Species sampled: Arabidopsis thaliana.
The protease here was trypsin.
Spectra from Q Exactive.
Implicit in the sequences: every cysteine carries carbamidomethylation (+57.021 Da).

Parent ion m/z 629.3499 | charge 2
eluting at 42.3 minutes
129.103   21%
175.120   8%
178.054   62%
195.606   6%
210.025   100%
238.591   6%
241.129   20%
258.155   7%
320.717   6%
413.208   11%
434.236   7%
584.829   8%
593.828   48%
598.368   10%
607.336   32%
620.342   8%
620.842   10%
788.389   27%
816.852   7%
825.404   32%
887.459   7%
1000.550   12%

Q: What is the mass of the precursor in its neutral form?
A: Result 1256.685 Da; calc: (m/z − 1.00728) × 2.

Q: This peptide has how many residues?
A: Residue count: 12.

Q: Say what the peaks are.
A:
mz,ion
434.236,y4
788.389,y8
887.459,y9 +V
1000.550,y10 +L
258.155,b2 +TR
598.368,b6
584.829,b11++
241.129,b2-NH3
620.342,parent-H2O++
620.842,parent-NH3++

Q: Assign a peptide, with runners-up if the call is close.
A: {"TRLVGAPETSRA": "99%"}

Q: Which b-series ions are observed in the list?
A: b2, b6 and b11.

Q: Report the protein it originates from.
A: V-type proton ATPase subunit E2 (VHA-E2, Q9C9Z8), residues 224 to 235; number of other genes with the same peptide: 2.